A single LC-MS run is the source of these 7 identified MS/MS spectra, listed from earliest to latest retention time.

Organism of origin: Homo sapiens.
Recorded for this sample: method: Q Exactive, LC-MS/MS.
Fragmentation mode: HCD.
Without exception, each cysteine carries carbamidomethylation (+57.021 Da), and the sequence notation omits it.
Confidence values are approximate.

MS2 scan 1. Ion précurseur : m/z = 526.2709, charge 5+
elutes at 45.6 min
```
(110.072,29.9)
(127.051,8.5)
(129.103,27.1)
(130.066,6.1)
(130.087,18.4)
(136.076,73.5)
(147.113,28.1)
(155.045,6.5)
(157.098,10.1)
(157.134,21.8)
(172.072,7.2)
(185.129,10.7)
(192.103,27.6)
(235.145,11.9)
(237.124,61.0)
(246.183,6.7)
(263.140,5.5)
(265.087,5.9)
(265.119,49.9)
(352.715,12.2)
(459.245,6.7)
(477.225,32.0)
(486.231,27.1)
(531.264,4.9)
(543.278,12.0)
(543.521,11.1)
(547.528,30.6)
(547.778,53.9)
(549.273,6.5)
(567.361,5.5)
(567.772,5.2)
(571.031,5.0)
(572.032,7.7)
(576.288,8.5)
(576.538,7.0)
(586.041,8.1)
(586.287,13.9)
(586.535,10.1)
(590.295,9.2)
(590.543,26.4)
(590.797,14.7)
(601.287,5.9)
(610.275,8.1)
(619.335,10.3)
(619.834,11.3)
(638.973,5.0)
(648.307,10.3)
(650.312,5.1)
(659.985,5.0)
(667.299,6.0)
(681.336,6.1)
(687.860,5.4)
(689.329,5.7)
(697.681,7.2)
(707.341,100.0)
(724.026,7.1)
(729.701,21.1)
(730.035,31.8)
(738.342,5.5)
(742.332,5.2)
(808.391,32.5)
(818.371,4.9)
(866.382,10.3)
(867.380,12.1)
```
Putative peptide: [+42.0106]-KVGNPLDRDTDHGPQNHHAHLVK
Confidence in the match: 0.90
Cleavages seen: 7 of 22
Source protein: Cytosolic 10-formyltetrahydrofolate dehydrogenase (ALDH1L1, O75891)
Stretches of unproven order: K1-N4, P5-D11, G13-H17, A19-L21
Annotation:
| m/z | ion |
|---|---|
| 110.072 | imm(H) |
| 129.103 | y1-H2O |
| 130.087 | y1-NH3 |
| 147.113 | y1 |
| 246.183 | y2 |
| 352.715 | y6++ |
| 567.361 | y5 |
| 619.335 | y11++ |
| 619.834 | y11++ isotope |
| 687.860 | y12++ |
| 729.701 | y19+++ |
| 730.035 | y19+++ isotope |

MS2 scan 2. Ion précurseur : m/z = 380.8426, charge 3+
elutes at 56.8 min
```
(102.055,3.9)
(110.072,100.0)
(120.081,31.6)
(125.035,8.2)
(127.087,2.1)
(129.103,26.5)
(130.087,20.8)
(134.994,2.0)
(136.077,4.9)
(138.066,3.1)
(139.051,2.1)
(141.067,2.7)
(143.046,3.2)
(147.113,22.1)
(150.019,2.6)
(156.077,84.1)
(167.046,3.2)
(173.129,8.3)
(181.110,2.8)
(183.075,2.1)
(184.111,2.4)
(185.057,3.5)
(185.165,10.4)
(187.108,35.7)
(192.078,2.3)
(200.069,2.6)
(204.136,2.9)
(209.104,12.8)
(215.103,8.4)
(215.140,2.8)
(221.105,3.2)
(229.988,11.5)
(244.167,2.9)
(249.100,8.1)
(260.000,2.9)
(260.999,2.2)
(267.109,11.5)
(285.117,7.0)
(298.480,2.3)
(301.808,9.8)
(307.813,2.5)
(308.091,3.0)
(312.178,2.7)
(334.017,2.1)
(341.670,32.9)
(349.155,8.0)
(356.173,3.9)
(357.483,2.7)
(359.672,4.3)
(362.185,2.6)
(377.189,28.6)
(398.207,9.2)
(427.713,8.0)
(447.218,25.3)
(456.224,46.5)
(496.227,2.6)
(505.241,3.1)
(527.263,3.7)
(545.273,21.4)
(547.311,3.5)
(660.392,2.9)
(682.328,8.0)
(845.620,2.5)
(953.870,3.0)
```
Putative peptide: NN[+0.9840]GTAHFLEH
Confidence in the match: 0.85
Close rivals: N[+0.9840]NGTAHFLEH [0.10]
Cleavages seen: 8 of 9
Source protein: Mitochondrial-processing peptidase subunit beta (PMPCB, O75439)
Stretches of unproven order: N1-N2
Annotation for the first candidate:
| m/z | ion |
|---|---|
| 102.055 | imm(E) |
| 110.072 | imm(H) |
| 120.081 | imm(F) |
| 138.066 | y1-H2O |
| 156.077 | y1 |
| 181.110 | AH-CO internal |
| 209.104 | AH internal |
| 267.109 | y2-H2O |
| 285.117 | y2 |
| 341.670 | y5++ |
| 356.173 | AHF internal |
| 377.189 | y6++ |
| 398.207 | y3 |
| 427.713 | y7++ |
| 447.218 | y8-H2O++ |
| 456.224 | y8++ |
| 527.263 | y4-H2O |
| 545.273 | y4 |
| 682.328 | y5 |

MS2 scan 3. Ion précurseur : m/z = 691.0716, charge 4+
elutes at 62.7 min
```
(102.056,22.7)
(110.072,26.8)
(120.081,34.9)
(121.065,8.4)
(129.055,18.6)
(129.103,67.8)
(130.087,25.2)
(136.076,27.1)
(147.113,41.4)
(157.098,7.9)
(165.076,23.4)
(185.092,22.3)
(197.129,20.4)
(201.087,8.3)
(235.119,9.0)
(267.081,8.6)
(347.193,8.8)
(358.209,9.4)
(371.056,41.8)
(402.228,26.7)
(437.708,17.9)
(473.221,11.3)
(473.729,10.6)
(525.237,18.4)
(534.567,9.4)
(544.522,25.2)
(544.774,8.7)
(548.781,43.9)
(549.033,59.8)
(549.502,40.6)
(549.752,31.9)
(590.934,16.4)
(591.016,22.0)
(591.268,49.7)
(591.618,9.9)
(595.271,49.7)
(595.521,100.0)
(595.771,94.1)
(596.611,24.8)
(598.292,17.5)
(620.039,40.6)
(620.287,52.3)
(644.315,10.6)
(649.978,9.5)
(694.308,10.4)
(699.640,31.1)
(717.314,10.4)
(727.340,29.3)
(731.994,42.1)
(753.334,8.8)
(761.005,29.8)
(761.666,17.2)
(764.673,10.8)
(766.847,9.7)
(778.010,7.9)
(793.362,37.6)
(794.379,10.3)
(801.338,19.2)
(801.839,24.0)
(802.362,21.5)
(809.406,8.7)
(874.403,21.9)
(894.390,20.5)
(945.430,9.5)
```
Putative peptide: [+42.0106]-NKVPSPHETKPDEDAEAFENHAEK
Confidence in the match: 0.90
Cleavages seen: 12 of 23
Source protein: Calmin (CLMN, Q96JQ2)
Stretches of unproven order: N1-K2, H7-K10, P11-E16, N20-H21, A22-E23
Annotation:
| m/z | ion |
|---|---|
| 102.056 | imm(E) |
| 110.072 | imm(H) |
| 120.081 | imm(F) |
| 129.103 | y1-H2O |
| 130.087 | y1-NH3 |
| 147.113 | y1 |
| 347.193 | y3 |
| 437.708 | y7++ |
| 473.221 | y8++ |
| 534.567 | y14+++ |
| 595.271 | y21++++ |
| 595.521 | y21++++ isotope |
| 595.771 | y21++++ 2nd isotope |
| 598.292 | y5 |
| 620.039 | y22++++ |
| 620.287 | y22++++ isotope |
| 699.640 | y18+++ |
| 727.340 | y6 |
| 731.994 | y19+++ |
| 761.005 | y20+++ |
| 793.362 | y21+++ |
| 801.338 | y14++ |
| 801.839 | y14++ isotope |
| 874.403 | y7 |
| 945.430 | y8 |

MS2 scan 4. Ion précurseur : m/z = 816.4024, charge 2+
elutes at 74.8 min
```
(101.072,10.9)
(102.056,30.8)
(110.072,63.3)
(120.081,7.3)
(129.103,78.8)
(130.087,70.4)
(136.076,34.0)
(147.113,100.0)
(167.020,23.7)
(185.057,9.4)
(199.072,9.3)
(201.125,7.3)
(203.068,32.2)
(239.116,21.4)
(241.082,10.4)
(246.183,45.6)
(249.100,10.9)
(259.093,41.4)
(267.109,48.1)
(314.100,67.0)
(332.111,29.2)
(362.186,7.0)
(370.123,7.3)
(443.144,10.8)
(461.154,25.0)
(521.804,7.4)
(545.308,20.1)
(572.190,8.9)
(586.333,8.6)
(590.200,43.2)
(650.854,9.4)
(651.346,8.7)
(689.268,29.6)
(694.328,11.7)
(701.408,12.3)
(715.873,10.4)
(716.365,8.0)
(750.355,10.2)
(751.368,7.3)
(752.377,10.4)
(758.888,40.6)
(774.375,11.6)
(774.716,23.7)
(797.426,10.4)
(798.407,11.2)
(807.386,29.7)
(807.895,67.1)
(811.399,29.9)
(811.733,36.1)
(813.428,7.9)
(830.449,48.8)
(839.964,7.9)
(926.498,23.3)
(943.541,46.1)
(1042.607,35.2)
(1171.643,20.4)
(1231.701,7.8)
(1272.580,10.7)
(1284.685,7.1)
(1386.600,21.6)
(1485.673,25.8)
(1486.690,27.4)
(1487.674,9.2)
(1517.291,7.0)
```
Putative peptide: DSEEEVIERANNVK
Confidence in the match: 0.99
Cleavages seen: 12 of 13
Source protein: 2-aminomuconic semialdehyde dehydrogenase (ALDH8A1, Q9H2A2)
Stretches of unproven order: A10-N11
Annotation:
| m/z | ion |
|---|---|
| 102.056 | imm(E) |
| 129.103 | y1-H2O |
| 130.087 | y1-NH3 |
| 147.113 | y1 |
| 185.057 | b2-H2O |
| 203.068 | b2 |
| 241.082 | EE-H2O internal |
| 246.183 | y2 |
| 259.093 | EE internal |
| 314.100 | b3-H2O |
| 332.111 | b3 |
| 443.144 | b4-H2O |
| 461.154 | b4 |
| 521.804 | y9++ |
| 545.308 | y5 |
| 572.190 | b5-H2O |
| 586.333 | y10++ |
| 590.200 | b5 |
| 650.854 | y11++ |
| 689.268 | b6 |
| 701.408 | y6 |
| 758.888 | y13++ |
| 807.386 | prec-H2O++ |
| 807.895 | prec-NH3++ |
| 813.428 | y7-NH3 |
| 830.449 | y7 |
| 926.498 | y8-NH3 |
| 943.541 | y8 |
| 1042.607 | y9 |
| 1171.643 | y10 |
| 1272.580 | b11 |
| 1386.600 | b12 |
| 1485.673 | b13 |

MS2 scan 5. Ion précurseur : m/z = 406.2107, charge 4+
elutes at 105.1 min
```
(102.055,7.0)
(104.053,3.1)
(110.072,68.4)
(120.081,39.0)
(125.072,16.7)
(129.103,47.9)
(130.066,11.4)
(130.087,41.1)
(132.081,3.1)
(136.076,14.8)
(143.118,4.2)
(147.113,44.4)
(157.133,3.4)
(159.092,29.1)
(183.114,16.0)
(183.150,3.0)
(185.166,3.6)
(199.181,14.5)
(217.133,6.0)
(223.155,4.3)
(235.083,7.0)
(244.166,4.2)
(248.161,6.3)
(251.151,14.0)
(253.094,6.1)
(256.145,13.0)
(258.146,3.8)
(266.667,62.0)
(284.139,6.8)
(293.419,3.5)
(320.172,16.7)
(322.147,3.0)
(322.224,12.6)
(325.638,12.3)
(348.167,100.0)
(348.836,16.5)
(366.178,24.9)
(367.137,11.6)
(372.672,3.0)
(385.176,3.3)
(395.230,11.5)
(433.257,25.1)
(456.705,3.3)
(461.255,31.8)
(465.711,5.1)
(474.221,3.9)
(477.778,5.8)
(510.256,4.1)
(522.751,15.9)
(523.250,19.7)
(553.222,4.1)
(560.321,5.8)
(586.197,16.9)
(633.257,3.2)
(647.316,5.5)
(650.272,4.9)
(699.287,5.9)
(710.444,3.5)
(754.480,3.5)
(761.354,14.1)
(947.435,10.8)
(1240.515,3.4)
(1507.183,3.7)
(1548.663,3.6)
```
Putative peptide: EVHLVPWNHDFTK
Confidence in the match: 0.99
Cleavages seen: 9 of 12
Source protein: Carbamoyl-phosphate synthase [ammonia], mitochondrial (CPS1, P31327)
Stretches of unproven order: E1-H3, L4-V5
Annotation:
| m/z | ion |
|---|---|
| 102.055 | a1 |
| 110.072 | imm(H) |
| 120.081 | imm(F) |
| 129.103 | y1-H2O |
| 130.087 | y1-NH3 |
| 147.113 | y1 |
| 159.092 | imm(W) |
| 223.155 | HL-CO internal |
| 248.161 | y2 |
| 251.151 | HL internal |
| 253.094 | HD internal |
| 256.145 | PW-CO internal |
| 284.139 | PW internal |
| 348.167 | b3-H2O |
| 348.836 | y8+++ |
| 366.178 | b3 |
| 367.137 | NHD internal |
| 372.672 | y6-NH3++ |
| 395.230 | y3 |
| 461.255 | b4-H2O |
| 465.711 | y7-NH3++ |
| 474.221 | y7++ |
| 510.256 | y4 |
| 522.751 | y8++ |
| 523.250 | y8++ isotope |
| 560.321 | b5-H2O |
| 647.316 | y5 |
| 650.272 | PWNHD internal |
| 761.354 | y6 |
| 947.435 | y7 |

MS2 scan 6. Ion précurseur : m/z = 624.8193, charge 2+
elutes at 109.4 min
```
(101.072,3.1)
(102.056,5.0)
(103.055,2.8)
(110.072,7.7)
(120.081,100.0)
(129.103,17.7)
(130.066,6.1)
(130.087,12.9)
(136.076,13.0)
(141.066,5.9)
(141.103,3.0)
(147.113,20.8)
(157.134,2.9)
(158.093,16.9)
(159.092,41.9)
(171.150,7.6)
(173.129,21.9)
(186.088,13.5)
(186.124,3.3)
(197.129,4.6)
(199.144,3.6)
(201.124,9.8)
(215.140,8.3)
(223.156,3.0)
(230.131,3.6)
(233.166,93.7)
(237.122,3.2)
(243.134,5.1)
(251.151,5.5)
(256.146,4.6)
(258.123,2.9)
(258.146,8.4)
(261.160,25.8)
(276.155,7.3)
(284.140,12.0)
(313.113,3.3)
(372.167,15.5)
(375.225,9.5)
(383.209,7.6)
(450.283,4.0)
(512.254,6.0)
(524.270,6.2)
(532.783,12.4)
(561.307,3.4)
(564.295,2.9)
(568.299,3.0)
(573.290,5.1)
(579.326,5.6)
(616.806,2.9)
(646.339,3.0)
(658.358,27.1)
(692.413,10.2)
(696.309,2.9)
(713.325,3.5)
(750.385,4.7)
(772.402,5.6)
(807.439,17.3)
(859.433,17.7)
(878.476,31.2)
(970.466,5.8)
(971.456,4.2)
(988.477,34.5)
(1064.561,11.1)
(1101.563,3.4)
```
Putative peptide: FLESNPWVEK
Confidence in the match: 0.99
Cleavages seen: 9 of 9
Source protein: Cystathionine gamma-lyase (CTH, P32929)
Stretches of unproven order: none
Annotation:
| m/z | ion |
|---|---|
| 102.056 | imm(E) |
| 120.081 | imm(F) |
| 129.103 | y1-H2O |
| 130.087 | y1-NH3 |
| 147.113 | y1 |
| 159.092 | imm(W) |
| 215.140 | LE-CO internal |
| 233.166 | a2 |
| 243.134 | LE internal |
| 256.146 | PW-CO internal |
| 258.146 | y2-H2O |
| 261.160 | b2 |
| 276.155 | y2 |
| 284.140 | PW internal |
| 375.225 | y3 |
| 383.209 | PWV internal |
| 512.254 | PWVE internal |
| 561.307 | y4 |
| 658.358 | y5 |
| 772.402 | y6 |
| 859.433 | y7 |
| 970.466 | y8-H2O |
| 971.456 | y8-NH3 |
| 988.477 | y8 |
| 1101.563 | y9 |

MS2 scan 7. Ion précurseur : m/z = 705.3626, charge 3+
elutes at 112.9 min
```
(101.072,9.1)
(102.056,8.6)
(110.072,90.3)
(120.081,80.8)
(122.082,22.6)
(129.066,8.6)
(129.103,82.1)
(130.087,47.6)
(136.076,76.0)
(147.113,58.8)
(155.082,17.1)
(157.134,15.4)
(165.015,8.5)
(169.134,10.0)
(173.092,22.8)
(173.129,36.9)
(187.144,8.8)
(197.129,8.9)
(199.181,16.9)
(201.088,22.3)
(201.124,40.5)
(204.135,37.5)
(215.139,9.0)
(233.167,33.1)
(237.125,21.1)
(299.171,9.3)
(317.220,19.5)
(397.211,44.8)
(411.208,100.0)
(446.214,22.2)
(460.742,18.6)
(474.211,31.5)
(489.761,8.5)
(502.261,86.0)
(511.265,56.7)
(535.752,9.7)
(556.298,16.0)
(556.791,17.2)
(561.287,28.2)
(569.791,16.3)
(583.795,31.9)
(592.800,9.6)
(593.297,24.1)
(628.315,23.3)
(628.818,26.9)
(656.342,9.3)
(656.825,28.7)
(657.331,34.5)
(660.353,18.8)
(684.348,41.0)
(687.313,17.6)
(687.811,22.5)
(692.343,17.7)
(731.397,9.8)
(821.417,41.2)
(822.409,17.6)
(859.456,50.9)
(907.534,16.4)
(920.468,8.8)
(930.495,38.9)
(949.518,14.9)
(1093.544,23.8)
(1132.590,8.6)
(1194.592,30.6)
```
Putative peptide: [-17.0265]-QPQHPLHVTYAGAAVDELGK
Confidence in the match: 0.99
Cleavages seen: 14 of 19
Source protein: Phosphatidylethanolamine-binding protein 1 (PEBP1, P30086)
Stretches of unproven order: Q1-H4, P5-L6, D16-E17
Annotation:
| m/z | ion |
|---|---|
| 101.072 | imm(Q) |
| 102.056 | imm(E) |
| 110.072 | imm(H) |
| 129.066 | AG internal |
| 129.103 | y1-H2O |
| 130.087 | y1-NH3 |
| 136.076 | imm(Y) |
| 147.113 | y1 |
| 173.129 | VT-CO internal |
| 201.124 | VT internal |
| 204.135 | y2 |
| 299.171 | GAAV internal |
| 317.220 | y3 |
| 411.208 | b7++ |
| 446.214 | a4 |
| 460.742 | b8++ |
| 474.211 | b4 |
| 502.261 | b9-H2O++ |
| 511.265 | b9++ |
| 561.287 | y5 |
| 583.795 | b10-H2O++ |
| 592.800 | b10++ |
| 628.315 | b11++ |
| 628.818 | b11++ isotope |
| 656.825 | b12++ |
| 657.331 | b12++ isotope |
| 660.353 | y6 |
| 684.348 | b6 |
| 692.343 | b13++ |
| 731.397 | y7 |
| 821.417 | b7 |
| 859.456 | y9 |
| 920.468 | b8 |
| 930.495 | y10 |
| 1093.544 | y11 |
| 1194.592 | y12 |